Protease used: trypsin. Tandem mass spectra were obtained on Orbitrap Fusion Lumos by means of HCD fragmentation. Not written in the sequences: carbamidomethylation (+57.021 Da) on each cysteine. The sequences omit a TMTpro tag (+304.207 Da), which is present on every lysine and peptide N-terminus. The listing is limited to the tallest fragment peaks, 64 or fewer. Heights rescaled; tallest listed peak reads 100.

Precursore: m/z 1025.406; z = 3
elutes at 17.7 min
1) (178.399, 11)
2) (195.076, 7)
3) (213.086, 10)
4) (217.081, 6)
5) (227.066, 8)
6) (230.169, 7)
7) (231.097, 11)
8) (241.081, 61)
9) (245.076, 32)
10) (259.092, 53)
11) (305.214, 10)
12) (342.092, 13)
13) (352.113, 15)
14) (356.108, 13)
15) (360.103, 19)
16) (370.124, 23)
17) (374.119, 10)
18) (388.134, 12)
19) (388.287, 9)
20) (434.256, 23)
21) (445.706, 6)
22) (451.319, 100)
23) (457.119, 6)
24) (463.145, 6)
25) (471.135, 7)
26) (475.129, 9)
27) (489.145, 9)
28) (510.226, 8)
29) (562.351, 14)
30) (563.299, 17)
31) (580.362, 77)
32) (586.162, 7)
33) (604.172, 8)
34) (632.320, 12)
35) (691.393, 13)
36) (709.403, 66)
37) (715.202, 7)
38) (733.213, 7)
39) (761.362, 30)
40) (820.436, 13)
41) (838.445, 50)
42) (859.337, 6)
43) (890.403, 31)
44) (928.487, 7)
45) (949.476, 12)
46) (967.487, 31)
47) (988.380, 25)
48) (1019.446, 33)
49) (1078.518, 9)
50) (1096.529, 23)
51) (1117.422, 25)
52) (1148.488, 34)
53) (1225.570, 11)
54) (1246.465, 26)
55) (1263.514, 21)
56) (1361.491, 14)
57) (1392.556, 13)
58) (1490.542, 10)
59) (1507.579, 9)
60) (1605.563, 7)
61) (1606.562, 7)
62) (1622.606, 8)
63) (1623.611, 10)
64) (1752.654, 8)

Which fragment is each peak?
* 451.319 = y1 +K
* 580.362 = y2 +E
* 709.403 = y3 +E
* 838.445 = y4 +E
* 967.487 = y5 +E
* 1096.529 = y6 +E
* 1225.570 = y7 +E
* 434.256 = b1 +E
* 563.299 = b2 +E
* 859.337 = b4 +S(+79.97)E
* 988.380 = b5 +E
* 1117.422 = b6 +E
* 1246.465 = b7 +E
* 1361.491 = b8 +D
* 1490.542 = b9 +E
* 1605.563 = b10 +D
* 562.351 = y2-18
* 691.393 = y3-18
* 820.436 = y4-18
* 949.476 = y5-18
* 1078.518 = y6-18
* 632.320 = b3-98
* 761.362 = b4-98
* 890.403 = b5-98
* 1019.446 = b6-98
* 1148.488 = b7-98
* 1263.514 = b8-98
* 1392.556 = b9-98
* 1507.579 = b10-98
* 1622.606 = b11-98
* 217.081 = int ED-28
* 227.066 = int ED-18
* 231.097 = int EE-28
* 241.081 = int EE-18
* 245.076 = int ED
* 259.092 = int EE
* 342.092 = int DED-18
* 356.108 = int EED-18
* 360.103 = int DED
* 370.124 = int EEE-18
* 374.119 = int EED
* 388.134 = int EEE
* 475.129 = int DEDD
* 489.145 = int EDED
* 305.214 = tag ion
* 1606.562 = b10 13C
* 1623.611 = b11-98 13C

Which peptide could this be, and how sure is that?
EES(+79.97)EEEEDEDDEEEEEEEK
Estimated confidence: secure, 99%

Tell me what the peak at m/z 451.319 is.
Peak at m/z 451.319, assigned y1: the last residue (K), charge 1+.